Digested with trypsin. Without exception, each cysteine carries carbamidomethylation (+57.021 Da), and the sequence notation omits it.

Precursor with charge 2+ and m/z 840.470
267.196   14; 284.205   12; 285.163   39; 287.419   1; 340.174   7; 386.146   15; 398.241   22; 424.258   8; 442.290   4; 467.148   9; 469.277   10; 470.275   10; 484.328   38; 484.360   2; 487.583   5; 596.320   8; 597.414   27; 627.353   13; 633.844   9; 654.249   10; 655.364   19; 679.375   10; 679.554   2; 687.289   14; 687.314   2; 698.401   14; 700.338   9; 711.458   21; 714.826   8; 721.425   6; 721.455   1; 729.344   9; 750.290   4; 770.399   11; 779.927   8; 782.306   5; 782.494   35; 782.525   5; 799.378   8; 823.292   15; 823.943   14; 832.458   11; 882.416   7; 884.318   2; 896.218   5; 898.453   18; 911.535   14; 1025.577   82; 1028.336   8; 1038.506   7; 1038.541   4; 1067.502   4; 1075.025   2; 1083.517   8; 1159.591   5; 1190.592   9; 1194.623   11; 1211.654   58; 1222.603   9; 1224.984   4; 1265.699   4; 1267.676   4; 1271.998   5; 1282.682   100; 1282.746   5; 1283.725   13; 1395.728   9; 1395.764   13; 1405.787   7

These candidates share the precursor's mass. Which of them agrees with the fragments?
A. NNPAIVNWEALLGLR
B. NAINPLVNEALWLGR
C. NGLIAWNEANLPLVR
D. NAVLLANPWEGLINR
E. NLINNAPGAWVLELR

C, NGLIAWNEANLPLVR.

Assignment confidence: 0.99
Peak identities: 398.241 -> b4, 469.277 -> b5, 484.328 -> y4, 597.414 -> y5, 655.364 -> b6, 698.401 -> y12++, 711.458 -> y6, 782.494 -> y7, 898.453 -> b8, 911.535 -> y8, 1025.577 -> y9, 1083.517 -> b10, 1194.623 -> y10-NH3, 1211.654 -> y10, 1282.682 -> y11, 1395.764 -> y12